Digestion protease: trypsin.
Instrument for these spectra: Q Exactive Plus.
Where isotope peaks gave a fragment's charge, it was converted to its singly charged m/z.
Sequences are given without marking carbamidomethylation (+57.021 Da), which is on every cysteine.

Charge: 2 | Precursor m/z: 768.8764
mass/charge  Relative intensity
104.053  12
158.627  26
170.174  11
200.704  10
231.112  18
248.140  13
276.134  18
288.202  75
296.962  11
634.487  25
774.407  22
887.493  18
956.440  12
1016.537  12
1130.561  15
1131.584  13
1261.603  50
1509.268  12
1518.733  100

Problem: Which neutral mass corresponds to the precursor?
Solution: Neutral mass: 1535.738 Da; formula: (m/z − 1.00728) × 2.

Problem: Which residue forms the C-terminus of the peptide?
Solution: R (arginine).

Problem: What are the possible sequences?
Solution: QFMNELNSGLDLR 99%

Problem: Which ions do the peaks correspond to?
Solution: {"y2": 288.202, "y7": 774.407, "y8": 887.493, "y9": 1016.537, "y11": 1261.603, "b2": 276.134, "a2": 248.140, "immonium M": 104.053}

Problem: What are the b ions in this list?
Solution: b2.

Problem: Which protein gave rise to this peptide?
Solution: Cytidine deaminase (cdd, Q8X648), residues 134 to 146.